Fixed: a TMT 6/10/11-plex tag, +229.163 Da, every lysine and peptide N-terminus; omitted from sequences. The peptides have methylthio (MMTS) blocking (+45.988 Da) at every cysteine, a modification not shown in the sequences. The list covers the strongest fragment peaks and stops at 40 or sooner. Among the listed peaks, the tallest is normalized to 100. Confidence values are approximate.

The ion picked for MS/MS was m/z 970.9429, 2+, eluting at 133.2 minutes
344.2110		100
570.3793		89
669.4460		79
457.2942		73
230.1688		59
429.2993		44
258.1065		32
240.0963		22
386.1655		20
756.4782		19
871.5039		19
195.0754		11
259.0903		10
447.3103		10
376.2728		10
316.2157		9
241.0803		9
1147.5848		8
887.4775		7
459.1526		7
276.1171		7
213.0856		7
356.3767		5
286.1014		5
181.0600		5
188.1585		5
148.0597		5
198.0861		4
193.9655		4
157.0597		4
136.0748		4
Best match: NILVSDM[Oxidation]EM[Oxidation]NEQQE (99%)
Mods: oxidation on M7 and oxidation on M9; Molecular formula: C75[13C]4H130N19[15N]O32S2; Mass error: +0.3 ppm; Matched intensity: 83%; Backbone bonds with an ion: 9 of 13; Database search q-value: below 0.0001; Precursor neutral mass: 1939.871 Da; Residues whose order the peaks leave open: M7-E8, M9-Q12
Ion assignments: 344.2110 [b1]; 570.3793 [b3]; 669.4460 [b4]; 457.2942 [b2]; 230.1688 [tag ion]; 429.2993 [a2]; 258.1065 [y2-H2O]; 386.1655 [y3-H2O]; 756.4782 [b5]; 871.5039 [b6]; 259.0903 [y2-NH3]; 316.2157 [a1]; 1147.5848 [b8]; 276.1171 [y2]; 148.0597 [y1]

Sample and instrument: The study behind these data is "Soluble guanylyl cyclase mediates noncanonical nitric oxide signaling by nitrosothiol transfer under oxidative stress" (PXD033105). Species in the dataset: Mus musculus and Rattus norvegicus. Protein cleavage by trypsin. Acquired on Q Exactive HF.